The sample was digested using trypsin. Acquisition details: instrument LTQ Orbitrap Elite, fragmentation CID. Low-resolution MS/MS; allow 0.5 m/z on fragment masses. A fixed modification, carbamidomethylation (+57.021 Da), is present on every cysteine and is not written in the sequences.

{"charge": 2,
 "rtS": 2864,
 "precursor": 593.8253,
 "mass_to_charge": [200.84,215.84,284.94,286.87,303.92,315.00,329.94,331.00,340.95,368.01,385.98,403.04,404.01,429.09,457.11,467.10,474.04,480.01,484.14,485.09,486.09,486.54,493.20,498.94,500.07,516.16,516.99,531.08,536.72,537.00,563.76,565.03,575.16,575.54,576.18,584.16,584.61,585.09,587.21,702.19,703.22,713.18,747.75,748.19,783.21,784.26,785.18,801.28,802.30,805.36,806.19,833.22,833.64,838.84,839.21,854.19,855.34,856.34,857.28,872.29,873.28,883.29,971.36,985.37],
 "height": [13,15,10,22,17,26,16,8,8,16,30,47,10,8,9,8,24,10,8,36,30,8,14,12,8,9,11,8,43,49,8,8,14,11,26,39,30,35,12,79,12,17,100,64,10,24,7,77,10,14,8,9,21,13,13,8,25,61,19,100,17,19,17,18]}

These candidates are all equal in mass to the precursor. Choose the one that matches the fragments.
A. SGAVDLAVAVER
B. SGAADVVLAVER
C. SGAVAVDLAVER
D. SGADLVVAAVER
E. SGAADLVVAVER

Select C (SGAVAVDLAVER). A count of matched b and y ions gives 11 for A, 12 for B, 16 for C, 12 for D and 11 for E.

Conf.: 0.99
Ion assignments:
215.84	b3
303.92	y2
315.00	b4
368.01	b5-H2O
385.98	b5
403.04	y3
404.01	y3 13C
457.11	y4-NH3 or a6
467.10	b6-H2O
474.04	y4
485.09	b6
584.61	precursor-H2O(2+)
587.21	y5
702.19	y6
703.22	y6 13C
713.18	b8
784.26	b9
785.18	b9 13C
801.28	y7
802.30	y7 13C
855.34	a10 or y8-NH3
872.29	y8
873.28	y8 13C
883.29	b10
971.36	y9